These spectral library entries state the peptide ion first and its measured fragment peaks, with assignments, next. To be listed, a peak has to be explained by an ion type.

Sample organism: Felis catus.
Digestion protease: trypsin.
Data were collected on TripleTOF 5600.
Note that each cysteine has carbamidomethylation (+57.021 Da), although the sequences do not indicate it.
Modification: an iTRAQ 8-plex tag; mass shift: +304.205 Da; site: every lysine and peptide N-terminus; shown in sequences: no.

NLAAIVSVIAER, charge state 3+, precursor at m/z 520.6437
158.09  58 "y1-NH3";
175.12  165 "y1";
287.13  43 "y2-NH3";
304.16  35 "y2";
314.17  48 "IAE internal";
358.17  82 "y3-NH3";
371.22  25 "AIVS internal";
391.26  25 "a1";
419.25  555 "b1";
471.25  33 "y4-NH3";
488.28  172 "y4";
504.34  127 "a2";
532.34  31 "b2";
575.39  33 "a3";
587.34  86 "y5";
603.38  315 "b3";
646.42  51 "a4";
656.39  28 "b4-H2O";
674.40  1000 "b4";
755.43  28 "y7-H2O";
773.44  256 "y7";
787.49  116 "b5";
886.52  51 "y8";
886.55  61 "b6";
955.57  30 "b7-H2O";
957.58  55 "y9"
Probability: 0.99

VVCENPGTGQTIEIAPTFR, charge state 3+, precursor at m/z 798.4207
155.08  101 "PG internal";
158.09  88 "y1-NH3";
175.12  189 "y1";
187.14  107 "TI-CO internal";
197.13  49 "TI-H2O internal";
215.14  70 "TI internal";
256.13  77 "PGT internal";
287.14  78 "TGQ internal";
290.08  55 "CE internal";
305.16  90 "y2-NH3";
322.19  51 "y2";
344.18  56 "TIE internal";
376.28  133 "a1";
404.13  62 "CEN internal";
404.28  1000 "b1";
406.21  62 "y3-NH3";
503.25  233 "y4-NH3";
503.34  430 "b2";
520.29  397 "y4";
574.30  116 "y5-NH3";
591.32  368 "y5";
635.38  90 "a3";
663.38  148 "b3";
704.41  459 "y6";
792.41  111 "b4";
815.45  96 "y7-H2O";
833.46  692 "y7";
889.46  59 "b5-NH3";
906.48  530 "b5";
946.53  293 "y8";
1043.51  51 "b7-NH3";
1047.57  256 "y9";
1060.55  59 "b7";
1143.59  55 "b8-H2O";
1158.62  55 "y10-NH3";
1200.59  51 "b9-H2O";
1214.67  59 "y11-H2O";
1218.62  56 "b9";
1232.66  88 "y11";
1373.69  78 "y13-NH3"
Probability: 0.99

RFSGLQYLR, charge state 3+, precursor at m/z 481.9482
101.07  97 "Q immonium";
136.08  891 "Y immonium";
158.09  214 "y1-NH3";
175.12  1000 "y1";
271.18  201 "y2-NH3";
288.20  144 "y2";
305.21  487 "tag ion";
434.24  117 "y3-NH3";
451.27  259 "y3";
461.31  121 "b1";
562.31  207 "y4-NH3";
579.32  378 "y4";
591.36  135 "b2-NH3";
678.40  97 "b3-NH3";
692.42  97 "y5";
695.41  73 "b3";
724.44  89 "a4";
735.41  166 "b4-NH3";
749.43  256 "y6";
752.44  182 "b4";
836.46  170 "y7";
837.52  335 "a5";
865.53  243 "b5";
975.56  80 "b6-H2O";
976.56  109 "b6-NH3";
983.53  292 "y8";
993.57  567 "b6"
Probability: 0.99

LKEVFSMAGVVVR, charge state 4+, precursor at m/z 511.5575
104.05  111 "M immonium";
129.10  142 "GV-CO internal";
157.10  159 "GV internal";
158.09  117 "y1-NH3";
171.15  128 "VV-CO internal";
175.12  402 "y1";
191.08  70 "SM-CO internal";
199.14  65 "VV internal";
203.08  39 "MA internal";
219.08  62 "SM internal";
228.14  158 "AGV internal";
256.17  131 "GVV internal";
257.16  217 "y2-NH3";
260.11  68 "MAG internal";
274.19  139 "y2";
305.21  330 "tag ion";
356.23  68 "y3-NH3";
373.26  356 "y3";
390.29  68 "a1";
418.29  476 "b1";
472.33  130 "y4";
529.34  1000 "y5";
539.86  283 "b4(2+)";
600.39  785 "y6";
731.42  180 "y7";
818.46  280 "y8";
850.59  429 "b2";
951.65  193 "a3";
965.51  76 "y9";
979.63  783 "b3";
1225.76  99 "b5";
1294.79  196 "b6-H2O"
Probability: 0.99

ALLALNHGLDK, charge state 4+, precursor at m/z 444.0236
110.07  513 "H immonium";
305.21  310 "tag ion";
376.25  1000 "b1";
437.26  72 "y5(2+)";
451.32  256 "y1";
461.34  119 "a2";
489.33  291 "b2";
566.34  82 "y2";
586.34  36 "y8(2+)";
602.41  55 "b3";
679.43  36 "y3";
718.43  27 "y4-H2O";
736.45  91 "y4";
987.55  48 "y6"
Probability: 0.99